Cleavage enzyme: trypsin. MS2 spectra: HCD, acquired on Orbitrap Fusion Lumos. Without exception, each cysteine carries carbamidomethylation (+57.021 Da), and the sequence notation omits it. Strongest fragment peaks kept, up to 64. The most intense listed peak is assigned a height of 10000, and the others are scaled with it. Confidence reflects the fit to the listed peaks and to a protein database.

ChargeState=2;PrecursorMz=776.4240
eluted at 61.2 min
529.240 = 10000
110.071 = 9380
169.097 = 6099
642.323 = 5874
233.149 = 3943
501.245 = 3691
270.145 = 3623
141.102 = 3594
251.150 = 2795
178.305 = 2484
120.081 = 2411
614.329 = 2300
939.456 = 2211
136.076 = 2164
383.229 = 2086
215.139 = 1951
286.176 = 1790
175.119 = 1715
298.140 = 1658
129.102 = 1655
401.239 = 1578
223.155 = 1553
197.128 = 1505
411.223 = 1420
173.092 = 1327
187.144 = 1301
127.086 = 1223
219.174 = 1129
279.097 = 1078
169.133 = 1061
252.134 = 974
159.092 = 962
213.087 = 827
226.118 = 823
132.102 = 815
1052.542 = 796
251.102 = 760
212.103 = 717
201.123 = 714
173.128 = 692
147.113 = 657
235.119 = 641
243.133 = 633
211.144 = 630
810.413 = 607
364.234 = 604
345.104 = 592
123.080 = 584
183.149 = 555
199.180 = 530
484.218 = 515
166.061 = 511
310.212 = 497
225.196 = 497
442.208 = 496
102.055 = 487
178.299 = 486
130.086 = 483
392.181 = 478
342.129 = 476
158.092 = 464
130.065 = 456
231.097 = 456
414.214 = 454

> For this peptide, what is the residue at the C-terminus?
L/I = leucine or isoleucine.

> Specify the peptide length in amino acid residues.
The peptide is 14 residues long.

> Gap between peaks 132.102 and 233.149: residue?
With a residue mass of 101.048, threonine (T) matches the gap of 101.047.

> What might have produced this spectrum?
DYLHLPAEIVPATL, 99%

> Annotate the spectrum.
{"132.102": "y1+", "233.149": "y2+", "401.239": "y4+", "279.097": "b2+", "392.181": "b3+", "529.240": "b4+", "642.323": "b5+", "810.413": "b7+", "939.456": "b8+", "1052.542": "b9+", "215.139": "y2-H2O+", "286.176": "y3-H2O+", "383.229": "y4-H2O+", "251.102": "a2+", "501.245": "a4+", "614.329": "a5+", "141.102": "int(PA-CO)", "169.097": "int(PA)", "169.133": "int(VP-CO)", "173.092": "int(AT)", "183.149": "int(LP-CO)", "197.128": "int(VP)", "211.144": "int(LP)", "223.155": "int(LH-CO)", "243.133": "int(EI)", "251.150": "int(LH)", "252.134": "int(PAT-H2O)", "270.145": "int(PAT)", "298.140": "int(PAE)", "310.212": "int(IVP)", "364.234": "int(LHL)", "411.223": "int(LPAE)", "414.214": "int(YLH)", "102.055": "imm(E)", "110.071": "imm(H)", "136.076": "imm(Y)"}

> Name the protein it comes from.
Plectin/eS10 N-terminal domain-containing protein (O3P69_016606, A0AAW0SY20), residues 79 to 92.

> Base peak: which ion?
m/z 529.240: b4+, the first 4 residues (DYLH), charge 1+.

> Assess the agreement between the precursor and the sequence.
Compared with the calculated m/z (776.4245), the error amounts to -0.6 ppm.

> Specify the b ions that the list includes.
b2, b3, b4, b5, b7, b8 and b9.